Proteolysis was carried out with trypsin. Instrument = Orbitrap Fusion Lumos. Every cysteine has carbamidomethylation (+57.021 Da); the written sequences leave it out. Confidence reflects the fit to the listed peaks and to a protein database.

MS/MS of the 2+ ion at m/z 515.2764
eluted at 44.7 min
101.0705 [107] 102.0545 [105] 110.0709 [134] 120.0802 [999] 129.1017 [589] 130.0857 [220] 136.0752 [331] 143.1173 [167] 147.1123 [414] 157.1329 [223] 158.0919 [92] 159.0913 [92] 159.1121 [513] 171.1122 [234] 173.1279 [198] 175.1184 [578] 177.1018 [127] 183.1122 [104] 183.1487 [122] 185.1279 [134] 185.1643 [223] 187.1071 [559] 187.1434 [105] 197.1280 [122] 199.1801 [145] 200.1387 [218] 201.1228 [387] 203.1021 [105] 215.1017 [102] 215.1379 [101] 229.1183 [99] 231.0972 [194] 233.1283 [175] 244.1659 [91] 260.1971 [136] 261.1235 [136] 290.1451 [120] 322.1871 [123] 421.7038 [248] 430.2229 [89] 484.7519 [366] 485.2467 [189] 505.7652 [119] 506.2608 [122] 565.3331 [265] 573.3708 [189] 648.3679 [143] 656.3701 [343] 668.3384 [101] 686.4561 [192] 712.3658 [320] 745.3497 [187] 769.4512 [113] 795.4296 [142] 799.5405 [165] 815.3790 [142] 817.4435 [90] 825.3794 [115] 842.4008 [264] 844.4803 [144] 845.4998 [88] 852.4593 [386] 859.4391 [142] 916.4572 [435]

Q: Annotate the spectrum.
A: 147.1123 is y1 +K, 260.1971 is y2 +I, 565.3331 is y5 +SAF, 712.3658 is y6 +M(ox), 859.4391 is y7 +F, 430.2229 is y7++, 916.4572 is y8 +G, 171.1122 is b2 +LG, 129.1017 is y1-H2O, 130.0857 is y1-NH3, 648.3679 is y6-CH4SO, 842.4008 is y7-NH3, 421.7038 is y7-NH3++, 852.4593 is y8-CH4SO, 143.1173 is a2, 120.0802 is imm. F

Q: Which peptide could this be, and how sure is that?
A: LGFM(ox)SAFIK
Conf.: confident

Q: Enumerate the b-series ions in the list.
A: b2.

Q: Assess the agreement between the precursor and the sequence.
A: Theoretical m/z = 515.2755, thus error = +1.7 ppm.

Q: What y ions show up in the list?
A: y1, y2, y5, y6, y7 and y8.